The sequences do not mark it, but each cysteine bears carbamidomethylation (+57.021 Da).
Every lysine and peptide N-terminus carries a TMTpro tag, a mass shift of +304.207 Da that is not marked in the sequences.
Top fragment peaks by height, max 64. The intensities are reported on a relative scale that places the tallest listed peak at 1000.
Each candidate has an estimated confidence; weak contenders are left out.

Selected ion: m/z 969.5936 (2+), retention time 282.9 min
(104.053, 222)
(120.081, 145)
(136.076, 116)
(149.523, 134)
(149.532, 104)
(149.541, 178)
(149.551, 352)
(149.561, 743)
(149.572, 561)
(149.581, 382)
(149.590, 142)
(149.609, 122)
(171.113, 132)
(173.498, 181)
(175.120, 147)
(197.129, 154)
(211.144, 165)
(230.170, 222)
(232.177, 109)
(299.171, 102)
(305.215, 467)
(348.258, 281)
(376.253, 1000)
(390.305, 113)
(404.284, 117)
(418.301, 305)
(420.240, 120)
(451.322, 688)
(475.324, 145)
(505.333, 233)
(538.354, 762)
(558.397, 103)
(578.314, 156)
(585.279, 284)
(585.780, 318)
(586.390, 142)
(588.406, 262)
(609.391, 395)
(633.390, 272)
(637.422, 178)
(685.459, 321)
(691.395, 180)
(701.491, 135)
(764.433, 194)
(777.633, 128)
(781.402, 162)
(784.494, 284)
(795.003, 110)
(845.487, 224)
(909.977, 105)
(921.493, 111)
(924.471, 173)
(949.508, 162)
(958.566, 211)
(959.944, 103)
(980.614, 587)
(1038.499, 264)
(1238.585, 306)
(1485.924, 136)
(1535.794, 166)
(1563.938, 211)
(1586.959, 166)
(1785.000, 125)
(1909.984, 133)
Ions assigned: y1 at 451.322 | y2 at 538.354 | y3 at 637.422 | y4 at 784.494 | y6 at 980.614 | b1 at 376.253 | b3 at 586.390 | b4 at 685.459 | b5 at 845.487 | b6 at 958.566 | a1 at 348.258 | a3 at 558.397 | Imm-F at 120.081 | tag ion at 305.215
Top candidate: APLVCLPVFVSK
Estimated confidence: very high
Elemental formula: C79[13C]14H154N16[15N]4O21S | Theoretical neutral mass: 1937.1669 Da | Bonds covered: 9 of 11 | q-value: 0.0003 | Precursor neutral mass: 1937.173 Da

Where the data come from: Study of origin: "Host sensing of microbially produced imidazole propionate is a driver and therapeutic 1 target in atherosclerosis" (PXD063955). Sample organism: Mus musculus. Proteins were subjected to digestion with trypsin. Mass spectrometer Orbitrap Fusion, fragmentation HCD.